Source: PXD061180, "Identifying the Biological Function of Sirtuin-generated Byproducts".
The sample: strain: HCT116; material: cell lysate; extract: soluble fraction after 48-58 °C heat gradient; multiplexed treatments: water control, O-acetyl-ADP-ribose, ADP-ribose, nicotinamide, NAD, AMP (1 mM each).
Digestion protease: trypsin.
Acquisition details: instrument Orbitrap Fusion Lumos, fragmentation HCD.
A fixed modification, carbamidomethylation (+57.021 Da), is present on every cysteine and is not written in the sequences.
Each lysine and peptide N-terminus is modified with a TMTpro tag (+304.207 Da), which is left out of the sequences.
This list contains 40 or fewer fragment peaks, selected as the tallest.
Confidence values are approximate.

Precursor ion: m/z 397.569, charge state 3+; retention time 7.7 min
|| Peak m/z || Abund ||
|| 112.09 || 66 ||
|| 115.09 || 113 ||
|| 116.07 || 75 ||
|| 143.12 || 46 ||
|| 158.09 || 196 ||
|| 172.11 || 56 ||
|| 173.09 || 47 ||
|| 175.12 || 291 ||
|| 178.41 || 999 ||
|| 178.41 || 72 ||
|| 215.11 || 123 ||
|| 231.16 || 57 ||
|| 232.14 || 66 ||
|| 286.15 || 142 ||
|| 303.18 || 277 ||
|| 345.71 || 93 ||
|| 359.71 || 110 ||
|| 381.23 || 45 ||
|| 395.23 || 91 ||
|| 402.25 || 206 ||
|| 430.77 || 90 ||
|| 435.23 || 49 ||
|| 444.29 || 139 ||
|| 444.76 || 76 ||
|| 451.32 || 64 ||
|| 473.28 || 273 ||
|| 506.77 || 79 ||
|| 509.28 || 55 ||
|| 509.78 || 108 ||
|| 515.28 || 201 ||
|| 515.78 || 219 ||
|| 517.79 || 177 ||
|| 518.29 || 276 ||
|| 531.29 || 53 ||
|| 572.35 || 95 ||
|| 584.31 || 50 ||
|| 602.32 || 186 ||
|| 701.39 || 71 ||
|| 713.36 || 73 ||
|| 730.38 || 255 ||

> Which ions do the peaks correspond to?
imm R-NH3 (112.09), y1-NH3 (158.09), y1 (175.12), y2-NH3 (215.11), b1(2+) (231.16), y2 (232.14), y3-NH3 (286.15), y3 (303.18), b3(2+) (359.71), b4(2+) (395.23), y4 (402.25), b5(2+) (444.76), y5 (473.28), b2-NH3 (572.35), y6-H2O (584.31), y6 (602.32), b3-NH3 (701.39), y7-NH3 (713.36), y7 (730.38)

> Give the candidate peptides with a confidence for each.
1) RQEAVAGR, 99%

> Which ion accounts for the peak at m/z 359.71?
The m/z 359.71 peak is b3(2+), meaning the first 3 residues (RQE), charge 2+.